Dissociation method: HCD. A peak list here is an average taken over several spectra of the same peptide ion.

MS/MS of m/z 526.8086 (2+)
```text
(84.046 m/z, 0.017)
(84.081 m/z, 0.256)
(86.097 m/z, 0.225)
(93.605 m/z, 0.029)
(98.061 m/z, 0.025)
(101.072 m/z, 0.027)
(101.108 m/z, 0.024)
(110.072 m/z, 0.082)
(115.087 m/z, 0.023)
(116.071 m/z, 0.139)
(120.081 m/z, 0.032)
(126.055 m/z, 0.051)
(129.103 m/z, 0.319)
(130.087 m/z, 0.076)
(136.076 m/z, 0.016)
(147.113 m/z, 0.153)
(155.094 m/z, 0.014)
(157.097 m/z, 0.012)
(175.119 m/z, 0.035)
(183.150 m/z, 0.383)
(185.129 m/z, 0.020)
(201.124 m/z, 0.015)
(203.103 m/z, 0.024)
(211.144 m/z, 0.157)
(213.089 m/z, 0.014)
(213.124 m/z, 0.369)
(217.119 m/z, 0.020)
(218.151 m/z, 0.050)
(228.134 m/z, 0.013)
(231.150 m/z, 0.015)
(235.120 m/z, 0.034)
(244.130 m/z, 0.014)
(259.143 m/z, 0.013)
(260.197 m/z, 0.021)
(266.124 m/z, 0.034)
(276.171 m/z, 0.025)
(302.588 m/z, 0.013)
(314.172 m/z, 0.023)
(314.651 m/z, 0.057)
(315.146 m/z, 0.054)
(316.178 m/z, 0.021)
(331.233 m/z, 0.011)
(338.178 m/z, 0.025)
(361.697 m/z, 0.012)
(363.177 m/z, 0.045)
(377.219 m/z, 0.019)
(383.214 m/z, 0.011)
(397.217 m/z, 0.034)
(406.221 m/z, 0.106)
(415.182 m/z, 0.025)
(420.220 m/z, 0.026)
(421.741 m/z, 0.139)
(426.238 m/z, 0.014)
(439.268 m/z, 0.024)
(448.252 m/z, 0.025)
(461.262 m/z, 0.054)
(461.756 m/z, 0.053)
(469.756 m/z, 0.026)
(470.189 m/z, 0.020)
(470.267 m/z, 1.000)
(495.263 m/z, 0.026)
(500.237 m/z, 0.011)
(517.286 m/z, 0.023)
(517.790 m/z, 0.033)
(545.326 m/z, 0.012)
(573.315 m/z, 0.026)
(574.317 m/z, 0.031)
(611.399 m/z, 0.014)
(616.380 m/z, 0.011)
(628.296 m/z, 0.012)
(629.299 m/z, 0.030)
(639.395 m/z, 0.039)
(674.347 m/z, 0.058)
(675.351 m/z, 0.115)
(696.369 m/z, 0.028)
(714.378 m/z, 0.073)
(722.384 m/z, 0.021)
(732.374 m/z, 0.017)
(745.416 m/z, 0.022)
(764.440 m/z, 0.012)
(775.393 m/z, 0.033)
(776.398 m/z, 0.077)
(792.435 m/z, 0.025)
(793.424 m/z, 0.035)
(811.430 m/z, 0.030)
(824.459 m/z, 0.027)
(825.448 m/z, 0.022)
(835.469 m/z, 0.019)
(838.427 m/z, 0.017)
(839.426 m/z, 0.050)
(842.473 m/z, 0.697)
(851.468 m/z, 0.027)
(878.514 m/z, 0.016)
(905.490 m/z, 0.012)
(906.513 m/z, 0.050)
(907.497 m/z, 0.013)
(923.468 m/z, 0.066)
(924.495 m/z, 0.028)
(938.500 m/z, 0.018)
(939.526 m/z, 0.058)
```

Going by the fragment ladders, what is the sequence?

The precursor m/z of 526.8086 at charge 2+ translates to a neutral mass of 1051.603 Da.

y series, read from the C-terminus, starting from water plus a proton (19.018):
y1 147.113: +128.095 = K
y2 218.151: +71.038 = A
y3 331.233: +113.082 = L/I
y5 616.380: +285.147 = a gap (could be E + R, or V + W, in either order)
y6 745.416: +129.036 = E
y7 842.473: +97.057 = P
y8 939.526: +97.053 = P
End of the y ladder to MH+: 113.08 = L/I

b-ion ladder, read starting at the N-terminus, from a single proton (1.007):
b2 211.144: +210.137 = a gap (could be L/I + P, in either order)
b(n) 722.384: +511.240 = a gap that this step does not resolve
b(n) 835.469: +113.085 = L/I
b(n) 906.513: +71.044 = A
Subtracting water and the last b ion from MH+: 128.09 = K

Combined: LPPE{285.147}LAK. These steps give only the mass of each gap. L stands for leucine or isoleucine, which have the same mass.

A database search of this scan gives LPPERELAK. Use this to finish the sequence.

285.147 Da is RE, whose residues add up to 285.144.
The peptide's calculated mass is 1051.603 Da.

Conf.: very high, 99%
Labelled peaks: [(84.046, "Imm-E-H2O"), (84.081, "Imm-K-NH3"), (86.097, "Imm-L/I"), (101.108, "Imm-K"), (129.103, "y1-H2O"), (130.087, "y1-NH3"), (147.113, "y1"), (183.150, "a2"), (185.129, "internal LA"), (201.124, "y2-NH3"), (211.144, "b2"), (218.151, "y2"), (314.172, "internal ELA"), (331.233, "y3"), (361.697, "b6++"), (421.741, "y7++"), (461.262, "y8-H2O++"), (461.756, "y8-NH3++"), (470.267, "y8++"), (616.380, "y5"), (696.369, "internal PERELA"), (722.384, "b6"), (745.416, "y6"), (824.459, "y7-H2O"), (825.448, "y7-NH3"), (835.469, "b7"), (842.473, "y7"), (878.514, "a8"), (906.513, "b8"), (939.526, "y8")]